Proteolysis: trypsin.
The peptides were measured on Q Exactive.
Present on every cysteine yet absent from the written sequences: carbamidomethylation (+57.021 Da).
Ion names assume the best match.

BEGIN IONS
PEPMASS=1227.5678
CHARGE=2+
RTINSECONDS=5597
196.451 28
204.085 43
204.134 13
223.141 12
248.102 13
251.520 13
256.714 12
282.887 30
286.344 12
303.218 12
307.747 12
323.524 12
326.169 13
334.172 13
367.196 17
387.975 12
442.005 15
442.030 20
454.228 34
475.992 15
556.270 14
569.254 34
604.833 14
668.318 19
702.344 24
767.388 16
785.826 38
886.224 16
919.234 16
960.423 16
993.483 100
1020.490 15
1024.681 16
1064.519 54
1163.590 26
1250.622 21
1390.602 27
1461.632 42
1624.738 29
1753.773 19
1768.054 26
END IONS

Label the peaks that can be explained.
{"y2": 204.134, "int PEV": 326.169, "y3": 367.196, "y4": 454.228, "y5": 569.254, "y6": 668.318, "b6": 702.344, "y7": 767.388, "b8": 960.423, "y9": 993.483, "y10": 1064.519, "y11": 1163.590, "y12": 1250.622, "b12": 1390.602, "b13": 1461.632}

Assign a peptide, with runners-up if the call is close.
{"KVMEDVEEDESVAPEVVDSYGK": 0.99}

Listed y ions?
y2, y3, y4, y5, y6, y7, y9, y10, y11 and y12.

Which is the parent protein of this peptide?
N-acetylneuraminate-9-phosphate synthase (NANS, A0A671UX62), residues 334 to 355.

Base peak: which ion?
m/z 993.483 is y9: the last 9 residues (PEVVDSYGK), charge 1+.